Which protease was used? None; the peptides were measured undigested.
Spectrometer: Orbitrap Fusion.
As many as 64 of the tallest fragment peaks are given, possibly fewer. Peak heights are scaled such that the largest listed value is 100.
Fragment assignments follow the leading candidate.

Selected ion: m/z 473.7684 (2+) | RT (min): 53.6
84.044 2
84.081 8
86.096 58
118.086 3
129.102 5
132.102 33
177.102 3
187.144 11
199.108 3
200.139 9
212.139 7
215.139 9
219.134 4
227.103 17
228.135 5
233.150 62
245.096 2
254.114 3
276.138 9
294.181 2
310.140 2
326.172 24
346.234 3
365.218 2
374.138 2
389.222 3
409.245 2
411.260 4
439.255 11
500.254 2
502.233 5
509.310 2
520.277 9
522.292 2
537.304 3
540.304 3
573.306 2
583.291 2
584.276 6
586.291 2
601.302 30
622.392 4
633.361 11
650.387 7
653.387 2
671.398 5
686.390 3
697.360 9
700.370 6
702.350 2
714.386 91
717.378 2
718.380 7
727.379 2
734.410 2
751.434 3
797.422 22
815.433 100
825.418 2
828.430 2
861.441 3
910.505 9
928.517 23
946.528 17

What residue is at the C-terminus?
L/I (leucine or isoleucine).

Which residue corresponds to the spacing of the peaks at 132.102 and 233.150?
With a residue mass of 101.048, threonine (T) matches the gap of 101.048.

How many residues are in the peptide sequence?
8 residues.

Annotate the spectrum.
mz,ion
84.044,E-H2O immonium
84.081,K-NH3 immonium
86.096,L/I immonium
132.102,y1
199.108,int(PE-CO)
212.139,b2-CH4SO
215.139,y2-H2O
227.103,int(PE)
233.150,y2
245.096,int(M(+15.99)P)
276.138,b2
326.172,int(PEV)
346.234,y3
374.138,int(M(+15.99)PE)
439.255,int(PEVI)
502.233,b4
537.304,b5-CH4SO
540.304,int(PEVIT)
573.306,a5
583.291,b5-H2O
584.276,b5-NH3
601.302,b5
650.387,b6-CH4SO
653.387,y6-H2O
671.398,y6
686.390,a6
697.360,b6-NH3
714.386,b6
751.434,b7-CH4SO
797.422,b7-H2O
815.433,b7
946.528,parent

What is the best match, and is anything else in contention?
KM(+15.99)PEVITI
How sure: near certain

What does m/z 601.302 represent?
The signal at m/z 601.302 is annotated b5: the first 5 residues (KMPEV), charge 1+.

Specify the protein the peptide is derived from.
Ubiquitin carboxyl-terminal hydrolase 1 (USP1, O94782), residues 523 to 530.